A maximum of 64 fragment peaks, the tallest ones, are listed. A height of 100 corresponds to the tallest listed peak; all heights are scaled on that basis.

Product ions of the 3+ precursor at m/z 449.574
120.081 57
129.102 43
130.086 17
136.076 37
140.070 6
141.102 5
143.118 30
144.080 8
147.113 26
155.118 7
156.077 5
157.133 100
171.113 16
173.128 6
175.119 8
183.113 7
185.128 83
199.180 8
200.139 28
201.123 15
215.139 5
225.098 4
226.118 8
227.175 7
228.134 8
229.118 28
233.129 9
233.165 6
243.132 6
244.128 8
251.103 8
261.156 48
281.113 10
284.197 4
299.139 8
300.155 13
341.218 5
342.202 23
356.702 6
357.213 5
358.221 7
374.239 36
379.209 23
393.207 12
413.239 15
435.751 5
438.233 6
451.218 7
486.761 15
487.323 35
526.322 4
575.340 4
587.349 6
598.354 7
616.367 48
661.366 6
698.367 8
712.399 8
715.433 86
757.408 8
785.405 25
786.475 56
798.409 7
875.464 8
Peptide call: NIFPYHEVTVK (high)
Modifications: none
Molecular formula: C64H95N15O17
Calculated mass: 1345.7030 Da
Explained intensity: 23%
Backbone bonds with an ion: 7 of 10
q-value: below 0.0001
Protein match: Glycogen debranching enzyme (AGL, P35573)
Organism: Homo sapiens
Precursor neutral mass: 1345.700 Da
Ion assignments:
120.081 57 immonium F
129.102 43 y1-H2O
130.086 17 y1-NH3
136.076 37 immonium Y
140.070 6 ?
141.102 5 ?
143.118 30 ?
144.080 8 ?
147.113 26 y1
155.118 7 ?
156.077 5 ?
157.133 100 ?
171.113 16 ?
173.128 6 ?
175.119 8 ?
183.113 7 ?
185.128 83 ?
199.180 8 ?
200.139 28 a2
201.123 15 ?
215.139 5 y4-NH3 2+
225.098 4 ?
226.118 8 ?
227.175 7 ?
228.134 8 b2
229.118 28 ?
233.129 9 ?
233.165 6 ?
243.132 6 ?
244.128 8 ?
251.103 8 ?
261.156 48 ?
281.113 10 ?
284.197 4 ?
299.139 8 ?
300.155 13 ?
341.218 5 ?
342.202 23 ?
356.702 6 y6 2+
357.213 5 ?
358.221 7 ?
374.239 36 ?
379.209 23 ?
393.207 12 ?
413.239 15 ?
435.751 5 ?
438.233 6 y7 2+
451.218 7 b7 2+
486.761 15 y8 2+
487.323 35 ?
526.322 4 ?
575.340 4 y5
587.349 6 ?
598.354 7 ?
616.367 48 ?
661.366 6 ?
698.367 8 ?
712.399 8 y6
715.433 86 ?
757.408 8 ?
785.405 25 ?
786.475 56 ?
798.409 7 ?
875.464 8 y7
Likely interfering peptide: LAVEILNK/2 at m/z 450.28, with b2 185.128, y2 261.156, b3 284.197, y3 374.239, b4 413.239, y4 487.323, b5 526.322, y5 616.367, y6 715.433, y7 786.475

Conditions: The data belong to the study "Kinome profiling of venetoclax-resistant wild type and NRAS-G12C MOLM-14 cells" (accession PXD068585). The biological source of the sample is Homo sapiens. Conditions of this sample: strain: MOLM-14; material: cells; genotype: NRAS G12C; extract: multiplexed kinase inhibitor bead enrichment. Proteins were cut into peptides with trypsin. These are HCD spectra acquired on Q Exactive HF.